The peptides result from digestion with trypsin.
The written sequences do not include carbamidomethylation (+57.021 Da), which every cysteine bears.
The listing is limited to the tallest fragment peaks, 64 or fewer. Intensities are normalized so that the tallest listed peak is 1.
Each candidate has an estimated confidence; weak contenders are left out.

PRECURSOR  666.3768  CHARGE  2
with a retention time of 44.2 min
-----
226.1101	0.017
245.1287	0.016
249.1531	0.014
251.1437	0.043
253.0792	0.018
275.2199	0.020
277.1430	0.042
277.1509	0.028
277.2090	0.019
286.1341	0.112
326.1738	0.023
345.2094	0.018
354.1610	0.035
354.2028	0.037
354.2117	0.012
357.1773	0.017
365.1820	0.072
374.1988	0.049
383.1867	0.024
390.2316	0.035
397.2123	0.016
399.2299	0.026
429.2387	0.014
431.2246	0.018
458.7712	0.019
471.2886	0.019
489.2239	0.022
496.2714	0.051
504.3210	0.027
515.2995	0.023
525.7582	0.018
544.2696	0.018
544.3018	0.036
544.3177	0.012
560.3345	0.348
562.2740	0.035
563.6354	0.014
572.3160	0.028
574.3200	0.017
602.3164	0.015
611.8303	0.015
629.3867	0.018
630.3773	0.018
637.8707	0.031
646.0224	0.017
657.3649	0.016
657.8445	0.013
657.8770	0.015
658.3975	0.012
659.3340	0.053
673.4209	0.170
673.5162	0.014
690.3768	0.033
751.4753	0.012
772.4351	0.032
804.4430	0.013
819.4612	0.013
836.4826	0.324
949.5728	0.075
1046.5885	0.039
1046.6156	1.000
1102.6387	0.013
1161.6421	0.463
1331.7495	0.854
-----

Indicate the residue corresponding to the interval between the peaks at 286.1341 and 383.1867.
Gap: 97.0526 | Match: proline (P) | Residue mass: 97.0528

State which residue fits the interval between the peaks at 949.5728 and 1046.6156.
The residue matching the gap of 97.0428 is proline (P), residue mass 97.0528.

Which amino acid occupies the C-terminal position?
Residue: lysine (K).

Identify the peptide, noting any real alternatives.
GLDPIYLGIDKK [0.99]

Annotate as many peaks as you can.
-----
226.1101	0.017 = unassigned
245.1287	0.016 = unassigned
249.1531	0.014 = unassigned
251.1437	0.043 = unassigned
253.0792	0.018 = unassigned
275.2199	0.020 = unassigned
277.1430	0.042 = unassigned
277.1509	0.028 = internal-IY
277.2090	0.019 = unassigned
286.1341	0.112 = b3+
326.1738	0.023 = unassigned
345.2094	0.018 = unassigned
354.1610	0.035 = unassigned
354.2028	0.037 = unassigned
354.2117	0.012 = unassigned
357.1773	0.017 = unassigned
365.1820	0.072 = b4-H2O+
374.1988	0.049 = unassigned
383.1867	0.024 = b4+
390.2316	0.035 = y3+
397.2123	0.016 = unassigned
399.2299	0.026 = unassigned
429.2387	0.014 = unassigned
431.2246	0.018 = unassigned
458.7712	0.019 = unassigned
471.2886	0.019 = unassigned
489.2239	0.022 = unassigned
496.2714	0.051 = b5+
504.3210	0.027 = unassigned
515.2995	0.023 = y9-NH3++
525.7582	0.018 = unassigned
544.2696	0.018 = unassigned
544.3018	0.036 = unassigned
544.3177	0.012 = unassigned
560.3345	0.348 = y5+
562.2740	0.035 = unassigned
563.6354	0.014 = unassigned
572.3160	0.028 = y10-H2O++
574.3200	0.017 = unassigned
602.3164	0.015 = unassigned
611.8303	0.015 = unassigned
629.3867	0.018 = unassigned
630.3773	0.018 = unassigned
637.8707	0.031 = y11++
646.0224	0.017 = unassigned
657.3649	0.016 = precursor-H2O++
657.8445	0.013 = unassigned
657.8770	0.015 = unassigned
658.3975	0.012 = unassigned
659.3340	0.053 = b6+
673.4209	0.170 = y6+
673.5162	0.014 = unassigned
690.3768	0.033 = unassigned
751.4753	0.012 = unassigned
772.4351	0.032 = unassigned
804.4430	0.013 = unassigned
819.4612	0.013 = y7-NH3+
836.4826	0.324 = y7+
949.5728	0.075 = y8+
1046.5885	0.039 = unassigned
1046.6156	1.000 = y9+
1102.6387	0.013 = unassigned
1161.6421	0.463 = y10+
1331.7495	0.854 = precursor+
-----

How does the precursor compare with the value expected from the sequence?
Expected m/z 666.3821; deviation -8.0 ppm.

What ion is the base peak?
m/z 1046.6156 = y9+; the last 9 residues (PIYLGIDKK), charge 1+.

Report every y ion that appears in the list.
y3, y5, y6, y7, y8, y9, y10 and y11.

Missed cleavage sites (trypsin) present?
1, namely after K11.